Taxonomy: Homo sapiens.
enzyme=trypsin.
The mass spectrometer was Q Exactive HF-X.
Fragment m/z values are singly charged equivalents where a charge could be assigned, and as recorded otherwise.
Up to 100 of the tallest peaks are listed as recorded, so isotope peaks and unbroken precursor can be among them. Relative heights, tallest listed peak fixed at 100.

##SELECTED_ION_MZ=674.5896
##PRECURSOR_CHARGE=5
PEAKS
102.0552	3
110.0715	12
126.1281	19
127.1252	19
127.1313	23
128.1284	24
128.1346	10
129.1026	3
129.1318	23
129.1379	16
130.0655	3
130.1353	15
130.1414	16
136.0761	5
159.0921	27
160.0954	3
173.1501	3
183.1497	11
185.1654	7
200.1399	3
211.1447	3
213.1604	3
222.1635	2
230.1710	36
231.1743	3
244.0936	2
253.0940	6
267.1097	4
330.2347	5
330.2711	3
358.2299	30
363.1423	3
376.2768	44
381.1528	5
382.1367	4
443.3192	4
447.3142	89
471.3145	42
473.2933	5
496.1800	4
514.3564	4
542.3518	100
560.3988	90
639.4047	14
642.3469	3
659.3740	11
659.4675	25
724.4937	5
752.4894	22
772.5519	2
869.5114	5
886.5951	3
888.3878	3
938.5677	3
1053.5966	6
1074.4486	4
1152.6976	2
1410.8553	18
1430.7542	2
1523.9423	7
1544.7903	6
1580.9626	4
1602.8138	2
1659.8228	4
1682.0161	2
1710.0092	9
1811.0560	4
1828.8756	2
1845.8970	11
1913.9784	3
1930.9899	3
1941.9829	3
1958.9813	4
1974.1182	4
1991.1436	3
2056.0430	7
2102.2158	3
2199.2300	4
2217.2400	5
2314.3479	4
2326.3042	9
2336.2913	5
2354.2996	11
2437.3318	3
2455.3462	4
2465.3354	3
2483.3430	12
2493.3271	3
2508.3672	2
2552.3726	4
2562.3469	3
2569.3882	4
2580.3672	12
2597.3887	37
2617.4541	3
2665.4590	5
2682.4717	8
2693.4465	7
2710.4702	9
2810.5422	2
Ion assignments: 376.2768 y1+; 447.3142 y2+; 560.3988 y3+; 659.4675 y4+; 330.2347 y4++; 772.5519 y5+; 886.5951 y6+; 1152.6976 y8+; 2102.2158 b14+; 2217.2400 b15+; 2354.2996 b16+; 2483.3430 b17+; 2597.3887 b18+; 2710.4702 b19+; 2199.2300 b15-H2O+; 2336.2913 b16-H2O+; 2465.3354 b17-H2O+; 2580.3672 b18-NH3+; 2693.4465 b19-NH3+; 2326.3042 a16+; 2455.3462 a17+; 2569.3882 a18+; 2682.4717 a19+; 183.1497 PI-CO internal; 185.1654 IV-CO internal; 211.1447 PI internal; 213.1604 IV internal; 244.0936 EN internal; 253.0940 DH internal; 267.1097 HE internal; 363.1423 HEN-H2O internal; 381.1528 HEN internal; 382.1367 DHE internal; 473.2933 DK[TMT6plex] internal; 496.1800 DHEN internal; 659.3740 WDK[TMT6plex] internal; 869.5114 PIWDK[TMT6plex] internal; 102.0552 imm(E); 110.0715 imm(H); 136.0761 imm(Y); 159.0921 imm(W); 230.1710 cleaved tag; 126.1281 tag reporter; 127.1252 tag reporter; 127.1313 tag reporter; 128.1284 tag reporter; 128.1346 tag reporter; 129.1318 tag reporter; 129.1379 tag reporter; 130.1353 tag reporter; 130.1414 tag reporter; 160.0954 imm(W) isotope; 231.1743 cleaved tag isotope
Call: QLAPIWDK[TMT6plex]LGETYK[TMT6plex]DHENIVIAK[TMT6plex] 90%
Mods: a TMT 6/10/11-plex tag on K8, a TMT 6/10/11-plex tag on K14 and a TMT 6/10/11-plex tag on K23
Elemental formula: C147[13C]12H253N34[15N]3O42
Calculated mass: 3367.9112 Da
Error: +0.1 ppm
Matched intensity: 65%
Precursor neutral mass: 3367.912 Da
Residues whose order the peaks leave open: Q1-K14